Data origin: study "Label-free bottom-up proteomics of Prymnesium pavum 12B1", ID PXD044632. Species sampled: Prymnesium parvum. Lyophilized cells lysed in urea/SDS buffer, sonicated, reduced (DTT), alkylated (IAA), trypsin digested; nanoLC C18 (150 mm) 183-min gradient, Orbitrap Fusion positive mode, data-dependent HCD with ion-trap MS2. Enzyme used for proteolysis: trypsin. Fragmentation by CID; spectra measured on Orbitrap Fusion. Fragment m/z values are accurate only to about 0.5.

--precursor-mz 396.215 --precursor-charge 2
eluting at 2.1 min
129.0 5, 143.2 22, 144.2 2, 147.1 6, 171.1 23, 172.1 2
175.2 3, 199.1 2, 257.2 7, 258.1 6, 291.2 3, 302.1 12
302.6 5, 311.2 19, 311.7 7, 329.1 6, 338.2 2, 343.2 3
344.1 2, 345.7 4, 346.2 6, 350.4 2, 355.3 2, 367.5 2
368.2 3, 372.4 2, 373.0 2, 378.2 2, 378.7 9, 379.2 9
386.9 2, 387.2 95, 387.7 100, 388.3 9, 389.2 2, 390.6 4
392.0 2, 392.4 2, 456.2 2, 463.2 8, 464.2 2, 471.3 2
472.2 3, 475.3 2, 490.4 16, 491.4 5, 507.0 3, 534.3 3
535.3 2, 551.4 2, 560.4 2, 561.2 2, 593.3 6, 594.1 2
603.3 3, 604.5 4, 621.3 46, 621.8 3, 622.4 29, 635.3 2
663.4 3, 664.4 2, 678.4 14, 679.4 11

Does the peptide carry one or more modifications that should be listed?
The answer is no.

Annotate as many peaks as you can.
ion	m/z
precursor-H2O++	387.7
y7	621.3
b2	171.1
a2	143.2
y7++ or b4-H2O	311.2
y8	678.4
y7-H2O++	302.1
y5	463.2
b4	329.1
b3	258.1
y1	147.1
y7-H2O	603.3
y6	534.3
y3	291.2
y5 M+1	464.2

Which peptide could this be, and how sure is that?
LGSAATGSK, confident

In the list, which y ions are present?
y1, y3, y5, y6, y7 and y8.

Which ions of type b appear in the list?
b2, b3 and b4.

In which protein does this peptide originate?
ribose-5-phosphate isomerase (AB1Y20_023085, A0AB34JFN7), residues 205 to 213.

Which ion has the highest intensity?
The identity of the m/z 387.7 peak is precursor-H2O++: the whole peptide after loss of water.